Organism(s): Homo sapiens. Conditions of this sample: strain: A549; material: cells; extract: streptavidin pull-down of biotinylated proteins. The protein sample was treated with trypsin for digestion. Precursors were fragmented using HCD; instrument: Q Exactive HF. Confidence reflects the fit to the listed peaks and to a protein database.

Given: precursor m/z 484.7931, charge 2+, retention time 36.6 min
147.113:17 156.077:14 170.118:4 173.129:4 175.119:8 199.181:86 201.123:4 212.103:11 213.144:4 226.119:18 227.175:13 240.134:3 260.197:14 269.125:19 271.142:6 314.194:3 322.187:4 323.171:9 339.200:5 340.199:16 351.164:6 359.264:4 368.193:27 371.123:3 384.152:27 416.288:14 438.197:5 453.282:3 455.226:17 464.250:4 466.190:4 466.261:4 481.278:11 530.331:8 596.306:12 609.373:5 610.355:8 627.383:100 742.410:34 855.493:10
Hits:
  IIDPNGVIK	0.99
Formula: C44H77N11O13
Intensity explained: 72%
Bonds covered: 8 of 8
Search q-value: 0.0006
Protein match: Thioredoxin-dependent peroxide reductase, mitochondrial (PRDX3, P30048)
Position in protein: 188-196
Taxon: Homo sapiens
Neutral mass: 967.572 Da
Order not fixed by the main ion series: none
Identified fragments:
147.113 17 y1
156.077 14 ?
170.118 4 ?
173.129 4 ?
175.119 8 ?
199.181 86 a2
201.123 4 ?
212.103 11 int PN
213.144 4 ?
226.119 18 ?
227.175 13 b2
240.134 3 ?
260.197 14 y2
269.125 19 int PNG
271.142 6 int NGV
314.194 3 y6^2
322.187 4 ?
323.171 9 ?
339.200 5 ?
340.199 16 ?
351.164 6 ?
359.264 4 y3
368.193 27 int PNGV
371.123 3 ?
384.152 27 int DPNG
416.288 14 y4
438.197 5 ?
453.282 3 ?
455.226 17 ?
464.250 4 ?
466.190 4 ?
466.261 4 ?
481.278 11 int PNGVI
530.331 8 y5
596.306 12 ?
609.373 5 ?
610.355 8 y6-NH3
627.383 100 y6
742.410 34 y7
855.493 10 y8